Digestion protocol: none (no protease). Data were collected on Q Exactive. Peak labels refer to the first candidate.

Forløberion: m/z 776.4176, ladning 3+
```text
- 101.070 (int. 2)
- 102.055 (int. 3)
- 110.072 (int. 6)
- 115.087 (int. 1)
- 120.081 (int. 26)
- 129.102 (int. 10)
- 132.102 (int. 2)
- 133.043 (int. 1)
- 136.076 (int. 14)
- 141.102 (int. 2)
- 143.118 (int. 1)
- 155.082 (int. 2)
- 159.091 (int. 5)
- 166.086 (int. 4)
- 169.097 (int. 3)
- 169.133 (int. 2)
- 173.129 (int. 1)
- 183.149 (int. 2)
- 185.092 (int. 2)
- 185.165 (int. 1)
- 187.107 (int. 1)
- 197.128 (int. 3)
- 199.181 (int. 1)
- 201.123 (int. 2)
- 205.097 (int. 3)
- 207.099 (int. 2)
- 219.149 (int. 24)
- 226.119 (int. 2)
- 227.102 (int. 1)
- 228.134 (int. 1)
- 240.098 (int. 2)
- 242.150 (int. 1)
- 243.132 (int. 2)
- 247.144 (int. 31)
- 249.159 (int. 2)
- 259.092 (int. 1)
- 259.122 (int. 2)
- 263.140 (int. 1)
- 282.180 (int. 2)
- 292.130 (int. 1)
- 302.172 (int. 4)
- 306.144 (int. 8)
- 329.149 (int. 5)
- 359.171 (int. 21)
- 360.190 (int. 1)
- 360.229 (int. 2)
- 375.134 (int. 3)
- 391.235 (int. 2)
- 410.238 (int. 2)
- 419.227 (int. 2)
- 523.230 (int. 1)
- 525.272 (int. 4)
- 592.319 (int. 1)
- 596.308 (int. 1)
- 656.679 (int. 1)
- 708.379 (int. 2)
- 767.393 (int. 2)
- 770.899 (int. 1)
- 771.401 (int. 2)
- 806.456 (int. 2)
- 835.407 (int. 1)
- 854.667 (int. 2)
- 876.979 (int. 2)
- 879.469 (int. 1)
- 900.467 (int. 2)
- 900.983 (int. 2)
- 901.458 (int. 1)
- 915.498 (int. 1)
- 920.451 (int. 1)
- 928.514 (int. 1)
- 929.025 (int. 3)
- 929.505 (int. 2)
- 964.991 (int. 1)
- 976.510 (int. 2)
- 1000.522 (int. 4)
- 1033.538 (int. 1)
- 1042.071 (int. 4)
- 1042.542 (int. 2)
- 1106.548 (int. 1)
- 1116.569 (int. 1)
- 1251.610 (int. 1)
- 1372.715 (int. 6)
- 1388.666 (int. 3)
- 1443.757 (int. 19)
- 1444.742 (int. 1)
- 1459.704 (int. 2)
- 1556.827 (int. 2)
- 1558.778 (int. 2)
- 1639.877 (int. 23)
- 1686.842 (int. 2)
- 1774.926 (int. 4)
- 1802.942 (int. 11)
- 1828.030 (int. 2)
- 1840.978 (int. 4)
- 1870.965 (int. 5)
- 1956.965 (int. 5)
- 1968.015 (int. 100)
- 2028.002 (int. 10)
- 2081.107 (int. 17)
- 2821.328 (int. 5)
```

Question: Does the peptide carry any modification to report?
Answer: No, nothing to report.

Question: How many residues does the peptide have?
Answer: 20 residues in total.

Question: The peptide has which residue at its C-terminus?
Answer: It is phenylalanine (F).

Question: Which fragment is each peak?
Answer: 101.070 -> imm Q, 110.072 -> imm H, 120.081 -> imm F, 136.076 -> imm Y, 141.102 -> int(PA-CO), 166.086 -> y(1), 169.097 -> int(PA), 169.133 -> int(PV-CO), 197.128 -> int(PV), 219.149 -> a(2), 228.134 -> int(QV), 242.150 -> int(LQ), 247.144 -> b(2), 263.140 -> int(VY), 282.180 -> int(IPA), 329.149 -> y(2), 360.190 -> int(PVY), 360.229 -> b(3), 410.238 -> int(PALQ), 525.272 -> y(4), 596.308 -> y(5), 656.679 -> y(17)^3, 770.899 -> y(13)-H2O^2, 835.407 -> y(14)-NH3^2, 900.467 -> y(15)^2, 976.510 -> y(8), 1251.610 -> y(10), 1388.666 -> y(11), 1459.704 -> y(12), 1558.778 -> y(13), 1686.842 -> y(14), 1870.965 -> y(16), 1968.015 -> y(17), 2081.107 -> y(18)

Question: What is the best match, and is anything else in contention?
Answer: FVIPALQVAHFQRSHAPVYF
Conf.: 99%